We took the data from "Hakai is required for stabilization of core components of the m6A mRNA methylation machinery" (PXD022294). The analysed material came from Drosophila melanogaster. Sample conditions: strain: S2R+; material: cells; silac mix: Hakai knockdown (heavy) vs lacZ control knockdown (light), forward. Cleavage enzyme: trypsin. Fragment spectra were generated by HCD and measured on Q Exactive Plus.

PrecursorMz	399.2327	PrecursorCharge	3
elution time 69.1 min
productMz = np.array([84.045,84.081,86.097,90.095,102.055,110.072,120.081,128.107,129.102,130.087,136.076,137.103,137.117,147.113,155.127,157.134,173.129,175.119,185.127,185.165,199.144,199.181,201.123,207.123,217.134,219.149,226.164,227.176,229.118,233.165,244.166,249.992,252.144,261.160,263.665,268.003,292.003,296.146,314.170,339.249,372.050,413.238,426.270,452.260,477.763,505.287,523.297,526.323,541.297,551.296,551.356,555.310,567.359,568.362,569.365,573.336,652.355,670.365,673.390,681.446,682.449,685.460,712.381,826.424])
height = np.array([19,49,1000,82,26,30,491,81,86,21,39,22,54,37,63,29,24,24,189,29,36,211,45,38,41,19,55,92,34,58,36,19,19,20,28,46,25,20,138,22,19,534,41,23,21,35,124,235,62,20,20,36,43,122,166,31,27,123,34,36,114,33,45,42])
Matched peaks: 147.113 (y1), 261.160 (y2), 670.365 (y6), 413.238 (b4), 526.323 (b5), 129.102 (y1-H2O), 130.087 (y1-NH3), 652.355 (y6-H2O), 314.170 (internal ALE), 84.045 (imm(E-H2O)), 84.081 (imm(K-NH3)), 86.097 (imm(L/I)), 102.055 (imm(E)), 110.072 (imm(H))
Peptide: VALELSHGKNK
Estimated confidence: highly likely, 85%
Other possibilities: something unlisted - less likely, 15%
PTMs: none
Error: +3.5 ppm
Observed mass: 1194.676 Da